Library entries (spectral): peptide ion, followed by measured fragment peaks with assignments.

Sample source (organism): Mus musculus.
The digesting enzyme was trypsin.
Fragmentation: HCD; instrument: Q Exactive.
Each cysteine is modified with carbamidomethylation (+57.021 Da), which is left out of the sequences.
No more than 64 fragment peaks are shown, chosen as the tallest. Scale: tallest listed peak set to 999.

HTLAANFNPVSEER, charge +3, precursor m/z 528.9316
101.071 51
110.072 220 imm H
120.081 980 imm F
129.102 137
136.076 103
143.118 34
147.113 41
169.133 176 int PV-CO
175.119 249 y1
185.055 35
186.088 34 int AN
187.144 999 int TL-CO
197.129 112 int PV
213.086 45
215.139 413 int TL
217.098 67
239.113 167 b2
243.134 47
245.091 44
257.652 73
262.118 93 int NF
272.172 121
290.161 33
294.143 33
304.161 196 y2
314.114 36
326.139 109
344.182 40
352.198 61 b3
358.682 169 y6 2+
398.676 48
405.221 35 b4-H2O
409.208 45
423.235 206 b4
427.216 67
476.261 47 b5-H2O
494.273 190 b5
497.272 34
514.299 428
520.235 360 y4
565.310 33
580.318 35 a6
589.294 42
590.303 116 b6-H2O
591.293 33 b6-NH3
608.315 431 b6
613.365 85
619.306 179 y5
620.301 40
698.344 34 y6-H2O
699.329 43 y6-NH3
702.329 33
714.413 304
716.356 819 y6
718.351 46
737.376 54 b7-H2O
755.383 131 b7
785.380 76
825.445 94
830.403 88 y7
841.365 89
843.456 591
852.403 32 b8-NH3
869.424 67 b8
Conf.: 99%

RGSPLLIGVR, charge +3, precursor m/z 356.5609
107.050 62
110.071 68
115.087 81
120.081 203
123.081 67
129.053 61
129.102 341 int GV-CO
130.065 60
130.086 162
130.159 87
131.094 91
134.060 108
136.076 279
143.117 59
147.113 287
152.071 60
155.082 155
157.097 61 int GV
157.133 72
158.093 156 y1-NH3
161.096 121
173.093 63
175.119 469 y1
176.608 52
177.091 153
185.613 597
187.107 255
198.034 136
199.180 140
211.143 54 int PL
232.140 134
243.169 61
248.105 52
249.185 603
260.197 159
268.123 56
274.187 80 y2
285.010 126
286.010 236
287.007 101
287.037 60
296.171 59
301.162 753 b3
301.623 67
314.182 134 y3-NH3
319.141 165
322.036 105
331.208 929 y3
359.029 118
359.667 57
374.079 57
398.213 66 b4
426.186 157
427.264 63 y4-NH3
444.224 76
444.292 976 y4
451.263 88
470.333 116
483.303 553 a5
511.299 999 b5
557.375 405 y5
596.386 355 a6
614.325 76
624.383 427 b6
Conf.: 99%

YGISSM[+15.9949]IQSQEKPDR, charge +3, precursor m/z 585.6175
101.071 25 imm Q
119.049 37
129.102 90
130.086 23
136.076 999 imm Y
143.118 142 int GI-CO
147.113 22
148.076 55
154.050 24
158.092 26 y1-NH3
171.113 51 int GI
173.128 24 int IS-CO
175.119 247 y1
193.097 108 a2
201.123 50 int IS
213.123 20
221.092 358 b2
233.131 41
235.074 71 int SM[+15.9949]
240.098 27 int QE-H2O
240.134 28 int EK-H2O
242.150 65 int IQ
258.108 26 int QE
258.146 65 int EK
289.154 28
290.147 31 y2
304.095 36 int SSM[+15.9949]-H2O
322.106 96 int SSM[+15.9949]
334.176 52 b3
387.199 378 y3
403.198 22 b4-H2O
421.208 27 b4
430.216 37 y7 2+
435.190 52 int ISSM[+15.9949]
485.242 47 y8-H2O 2+
485.736 48 y8-NH3 2+
494.245 45 y8 2+
515.293 153 y4
550.789 108 y9 2+
592.307 59 y10-CH4SO 2+
624.307 72 y10 2+
627.312 22 y5-NH3
635.821 120 y11-CH4SO 2+
644.338 71 y5
667.820 146 y11 2+
670.333 31
670.830 43
679.338 301 y12-CH4SO 2+
693.821 22
702.328 46 y12-H2O 2+
711.337 342 y12 2+
735.879 41 y13-CH4SO 2+
755.376 31
759.326 99
764.391 109 y14-CH4SO 2+
767.877 29 y13 2+
772.393 54 y6
796.390 80 y14 2+
796.892 90 y14 2+ isotope
842.408 26 y7-NH3
859.424 264 y7
970.456 45 y8-NH3
987.480 209 y8
1100.566 89 y9
Conf.: 99%